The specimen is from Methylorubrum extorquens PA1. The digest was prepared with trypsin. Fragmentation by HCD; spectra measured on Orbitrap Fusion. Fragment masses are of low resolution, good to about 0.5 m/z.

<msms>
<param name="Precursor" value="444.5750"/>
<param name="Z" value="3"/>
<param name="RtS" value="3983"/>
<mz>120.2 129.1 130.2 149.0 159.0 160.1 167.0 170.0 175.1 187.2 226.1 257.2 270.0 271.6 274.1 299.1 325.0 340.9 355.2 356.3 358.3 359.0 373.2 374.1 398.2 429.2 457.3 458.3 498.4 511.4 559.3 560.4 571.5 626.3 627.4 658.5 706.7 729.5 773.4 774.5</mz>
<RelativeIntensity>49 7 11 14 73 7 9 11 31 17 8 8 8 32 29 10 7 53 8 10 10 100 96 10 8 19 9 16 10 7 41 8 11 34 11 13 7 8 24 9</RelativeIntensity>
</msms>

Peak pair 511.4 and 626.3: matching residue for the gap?
The match is aspartate (D): gap 114.9, residue mass 115.0.

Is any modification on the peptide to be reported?
No, there is none to report.

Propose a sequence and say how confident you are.
  KPGDIDFWVVR - 0.99

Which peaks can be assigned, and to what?
y1+ 175.1
y2+ 274.1
y3+ 373.2
y3++ 187.2
y4+ 559.3
b2+ 226.1
b4+ 398.2
b5+ 511.4
b6+ 626.3
b7+ 773.4
y2-NH3+ 257.2
y3-H2O+ 355.2
imm(F) 120.2
imm(W) 159.0
y3+ 13C 374.1
y4+ 13C 560.4
b6+ 13C 627.4
b7+ 13C 774.5